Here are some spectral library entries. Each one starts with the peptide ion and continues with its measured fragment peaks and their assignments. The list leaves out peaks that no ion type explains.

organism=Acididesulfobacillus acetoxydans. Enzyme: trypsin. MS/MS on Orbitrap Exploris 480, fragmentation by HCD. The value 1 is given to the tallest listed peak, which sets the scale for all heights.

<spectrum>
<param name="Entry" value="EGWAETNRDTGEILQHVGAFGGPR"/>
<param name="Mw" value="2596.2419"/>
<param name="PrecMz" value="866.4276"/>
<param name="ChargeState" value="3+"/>
<masses>110.072 159.093 175.121 272.175 449.243 504.759 569.810 626.356 661.349 673.788 730.318 760.415 860.430 860.758 897.468 905.454 919.428 962.479 968.955 1025.528 1077.535 1113.069 1121.585 1346.578 1572.740 1700.815</masses>
<heights>0.18 0.11 0.06 0.04 0.12 0.06 0.08 0.04 0.33 0.16 0.05 0.21 0.14 0.25 0.21 0.05 0.16 0.05 0.05 0.14 0.06 0.13 1.00 0.11 0.06 0.08</heights>
<label>"immonium H" "immonium W" "y1" "y2" "y9++" "y10-NH3++" "y11++" "y12++" "y7" "b12++" "b13++" "y8" "precursor-H2O+++" "precursor-NH3+++" "y9" "y17++" "b16++" "y18++" "b17++" "y10" "y20++" "y21++" "y11-NH3" "b12" "b14" "b15"</label>
</spectrum>
Confidence: confident

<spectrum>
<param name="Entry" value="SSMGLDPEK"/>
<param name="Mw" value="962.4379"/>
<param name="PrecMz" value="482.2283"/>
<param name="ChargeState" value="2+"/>
<masses>102.056 104.053 129.103 130.087 143.119 147.077 147.113 157.062 171.115 175.073 189.071 199.109 227.104 258.150 276.159 288.102 355.198 363.134 373.211 395.197 417.185 488.236 601.315 658.344 789.386 876.416</masses>
<heights>0.12 0.66 0.33 0.06 0.10 0.37 0.12 0.03 0.03 0.30 0.04 0.04 0.11 0.03 0.03 0.06 0.05 0.04 0.73 0.08 0.08 0.17 0.13 1.00 0.53 0.08</heights>
<label>"immonium E" "immonium M" "y1-H2O" "y1-NH3" "GL-CO internal" "a2" "y1" "b2-H2O" "GL internal" "b2" "MG internal" "PE-CO internal" "PE internal" "y2-H2O" "y2" "b3-H2O" "y3-H2O" "b4" "y3" "y7++" "MGLD internal" "y4" "y5" "y6" "y7" "y8"</label>
</spectrum>
Confidence: confident

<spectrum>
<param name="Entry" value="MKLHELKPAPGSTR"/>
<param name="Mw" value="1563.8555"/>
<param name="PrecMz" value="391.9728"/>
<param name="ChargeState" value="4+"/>
<masses>102.056 104.054 110.072 129.115 141.103 169.098 175.120 251.151 259.141 267.109 276.167 343.189 363.201 373.227 379.247 380.193 387.470 398.219 407.236 420.222 435.918 436.254 440.761 478.617 478.950 500.253 510.296 517.276 524.808 528.300 588.314 596.831 685.368 752.418</masses>
<heights>0.05 0.45 0.07 0.05 0.08 0.08 0.14 0.08 0.76 0.06 0.06 0.04 0.20 0.07 0.04 0.08 0.04 0.16 0.06 0.85 0.08 0.08 0.09 0.10 0.17 0.04 0.06 1.00 0.10 0.04 0.10 0.09 0.33 0.08</heights>
<label>"immonium E" "immonium M" "immonium H" "immonium R" "PA-CO internal" "PA internal" "y1" "LH internal" "y5++" "HE internal" "y2" "y7++" "y3" "b3" "KLH internal" "LHE internal" "precursor-H2O++++" "y11+++" "y8++" "y4" "y12+++" "y12+++ M+1" "b7++" "y13+++" "y13+++ M+1" "y5-NH3" "b4" "y5" "b9++" "y10++" "y6" "y11++" "y7" "b6"</label>
</spectrum>
Confidence: confident